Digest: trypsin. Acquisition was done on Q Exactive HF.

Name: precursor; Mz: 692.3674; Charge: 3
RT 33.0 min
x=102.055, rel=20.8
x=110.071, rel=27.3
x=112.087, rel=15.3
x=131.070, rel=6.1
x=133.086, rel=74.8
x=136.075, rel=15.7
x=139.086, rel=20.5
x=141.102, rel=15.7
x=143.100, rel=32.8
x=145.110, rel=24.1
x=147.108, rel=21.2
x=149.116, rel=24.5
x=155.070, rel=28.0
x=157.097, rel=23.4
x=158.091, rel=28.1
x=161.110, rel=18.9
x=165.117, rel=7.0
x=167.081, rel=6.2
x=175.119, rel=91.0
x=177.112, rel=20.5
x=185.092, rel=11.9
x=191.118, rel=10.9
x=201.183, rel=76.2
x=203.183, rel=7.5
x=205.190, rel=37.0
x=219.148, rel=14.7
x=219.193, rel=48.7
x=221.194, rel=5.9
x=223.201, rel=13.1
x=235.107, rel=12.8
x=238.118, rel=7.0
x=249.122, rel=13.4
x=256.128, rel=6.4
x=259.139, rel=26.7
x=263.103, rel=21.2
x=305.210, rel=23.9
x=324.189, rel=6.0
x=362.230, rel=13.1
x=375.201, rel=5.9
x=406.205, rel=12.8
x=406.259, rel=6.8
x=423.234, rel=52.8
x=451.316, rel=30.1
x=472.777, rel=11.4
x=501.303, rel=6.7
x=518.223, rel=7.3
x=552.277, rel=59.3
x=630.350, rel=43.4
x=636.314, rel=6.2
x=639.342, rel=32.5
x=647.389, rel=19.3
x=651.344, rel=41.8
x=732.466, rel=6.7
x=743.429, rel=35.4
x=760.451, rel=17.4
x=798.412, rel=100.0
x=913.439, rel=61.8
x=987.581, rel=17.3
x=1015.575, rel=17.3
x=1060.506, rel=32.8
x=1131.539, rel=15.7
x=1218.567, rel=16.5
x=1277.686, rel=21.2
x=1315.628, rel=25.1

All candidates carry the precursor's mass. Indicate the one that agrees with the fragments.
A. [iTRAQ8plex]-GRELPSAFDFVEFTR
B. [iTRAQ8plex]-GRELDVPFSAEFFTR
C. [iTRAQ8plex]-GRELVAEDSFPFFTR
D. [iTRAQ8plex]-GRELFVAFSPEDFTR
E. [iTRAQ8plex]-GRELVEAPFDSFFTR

It's A: [iTRAQ8plex]-GRELPSAFDFVEFTR.

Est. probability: 99%
Annotation: y1 (175.12) | y3 (423.23) | y4 (552.28) | y5 (651.34) | y6 (798.41) | y7 (913.44) | y8 (1060.51) | y9 (1131.54) | y10 (1218.57) | y11 (1315.63) | b1 (362.23) | b3++ (324.19) | b4 (760.45) | b6++ (472.78) | b7 (1015.58) | b9 (1277.69) | b9++ (639.34) | y1-NH3 (158.09) | y2-NH3 (259.14) | y3-NH3 (406.21) | b2-NH3 (501.30) | b3-NH3 (630.35) | b4-NH3 (743.43) | a4 (732.47) | a7 (987.58) | int PS-CO (157.10) | int PS-H2O (167.08) | int PS (185.09) | int FD-CO (235.11) | int PSA-H2O (238.12) | int FT (249.12) | int PSA (256.13) | int FD (263.10) | int PSAFD (518.22) | E immonium (102.06) | R-NH3 immonium (112.09) | intact tag (305.21)